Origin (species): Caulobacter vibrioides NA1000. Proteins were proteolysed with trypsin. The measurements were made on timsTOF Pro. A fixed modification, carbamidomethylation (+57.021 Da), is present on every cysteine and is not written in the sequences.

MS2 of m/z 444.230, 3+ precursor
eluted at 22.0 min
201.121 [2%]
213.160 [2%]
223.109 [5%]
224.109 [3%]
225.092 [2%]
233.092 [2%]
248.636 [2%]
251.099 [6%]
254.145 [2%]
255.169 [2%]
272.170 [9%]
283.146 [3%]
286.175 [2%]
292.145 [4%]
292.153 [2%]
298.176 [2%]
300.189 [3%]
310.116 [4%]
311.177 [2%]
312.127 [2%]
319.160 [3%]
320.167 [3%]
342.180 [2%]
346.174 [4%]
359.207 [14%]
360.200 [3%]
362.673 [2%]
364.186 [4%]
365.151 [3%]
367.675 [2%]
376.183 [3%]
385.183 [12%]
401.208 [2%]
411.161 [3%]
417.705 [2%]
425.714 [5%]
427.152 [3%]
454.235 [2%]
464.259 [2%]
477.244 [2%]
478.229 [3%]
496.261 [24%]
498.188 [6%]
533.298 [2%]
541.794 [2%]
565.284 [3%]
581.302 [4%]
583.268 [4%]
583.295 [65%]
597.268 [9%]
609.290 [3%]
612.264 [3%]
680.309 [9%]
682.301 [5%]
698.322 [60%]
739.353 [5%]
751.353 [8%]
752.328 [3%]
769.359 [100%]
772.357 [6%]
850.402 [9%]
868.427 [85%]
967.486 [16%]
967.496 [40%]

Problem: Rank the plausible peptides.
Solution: YSIVVADSHSPR 99%

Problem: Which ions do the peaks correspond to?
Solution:
y2: 272.170
y3: 359.207
y4: 496.261
y4++: 248.636
y5: 583.295
y5++: 292.153
y6: 698.322
y7: 769.359
y7++: 385.183
y8: 868.427
y9: 967.496
b2: 251.099
b3: 364.186
y3-NH3: 342.180
y5-H2O: 565.284
y5-H2O++: 283.146
y6-H2O: 680.309
y7-H2O: 751.353
y7-NH3: 752.328
y8-H2O++: 425.714
b2-H2O: 233.092
b3-H2O: 346.174
a2: 223.109
int SI: 201.121
int IV: 213.160
int SIV: 300.189
int ADSH: 411.161

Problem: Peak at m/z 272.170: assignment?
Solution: m/z 272.170, ion y2, the last 2 residues (PR), charge 1+.

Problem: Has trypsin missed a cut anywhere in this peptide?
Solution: The peptide contains none.

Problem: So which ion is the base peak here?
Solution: m/z 769.359 is assigned as y7, that is, the last 7 residues (ADSHSPR), charge 1+.